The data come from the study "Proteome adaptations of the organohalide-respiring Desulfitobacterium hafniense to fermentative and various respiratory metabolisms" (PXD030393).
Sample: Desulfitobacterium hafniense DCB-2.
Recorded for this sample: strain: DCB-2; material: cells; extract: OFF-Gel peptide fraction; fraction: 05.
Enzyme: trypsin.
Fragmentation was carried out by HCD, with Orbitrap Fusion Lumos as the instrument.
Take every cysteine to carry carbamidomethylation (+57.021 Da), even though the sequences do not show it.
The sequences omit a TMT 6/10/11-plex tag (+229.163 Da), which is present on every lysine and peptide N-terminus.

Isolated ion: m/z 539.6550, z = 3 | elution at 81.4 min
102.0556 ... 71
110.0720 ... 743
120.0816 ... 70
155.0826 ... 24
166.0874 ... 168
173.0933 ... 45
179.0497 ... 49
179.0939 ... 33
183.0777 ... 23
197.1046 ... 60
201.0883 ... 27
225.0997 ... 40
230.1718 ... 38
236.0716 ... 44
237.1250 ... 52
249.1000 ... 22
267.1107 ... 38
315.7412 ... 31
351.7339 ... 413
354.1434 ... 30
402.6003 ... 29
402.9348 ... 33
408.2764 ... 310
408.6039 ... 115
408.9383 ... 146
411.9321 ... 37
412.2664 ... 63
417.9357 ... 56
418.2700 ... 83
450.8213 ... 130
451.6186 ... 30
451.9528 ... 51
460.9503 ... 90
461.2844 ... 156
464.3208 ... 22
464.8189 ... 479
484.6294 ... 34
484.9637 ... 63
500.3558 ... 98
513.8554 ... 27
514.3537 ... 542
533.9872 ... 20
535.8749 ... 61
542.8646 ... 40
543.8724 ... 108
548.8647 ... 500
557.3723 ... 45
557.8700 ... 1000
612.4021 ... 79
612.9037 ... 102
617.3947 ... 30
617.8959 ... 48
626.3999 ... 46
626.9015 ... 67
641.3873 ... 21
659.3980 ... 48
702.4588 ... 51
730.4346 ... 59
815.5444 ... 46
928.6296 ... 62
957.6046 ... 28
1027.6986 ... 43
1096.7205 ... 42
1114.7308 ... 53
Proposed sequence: KDIIVSHEAF
ID confidence: 0.99
Other contenders: none found
Modified residues: only the fixed ones; Formula: C69[13C]8H123N15[15N]2O20; Theoretical neutral mass: 1615.9339 Da; Error: +5.7 ppm; Bonds covered: 8 of 9; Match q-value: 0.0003; Organism: Desulfitobacterium hafniense
Ion assignments:
- E immonium, 102.0556
- H immonium, 110.0720
- F immonium, 120.0816
- y1, 166.0874
- int. EA-CO, 173.0933
- int. EA-H2O, 183.0777
- int. SH-CO, 197.1046
- int. EA, 201.0883
- int. SH, 225.0997
- cleaved tag, 230.1718
- y2, 237.1250
- int. HE-H2O, 249.1000
- int. HE, 267.1107
- b2++, 351.7339
- int. SHE, 354.1434
- b3++, 408.2764
- b4++, 464.8189
- b5++, 514.3537
- b6-H2O++, 548.8647
- b6++, 557.8700
- b7-H2O++, 617.3947
- b7++, 626.3999
- b7++ 13C, 626.9015
- b2, 702.4588
- b3, 815.5444
- b4, 928.6296
- b5, 1027.6986
- b6-H2O, 1096.7205
- b6, 1114.7308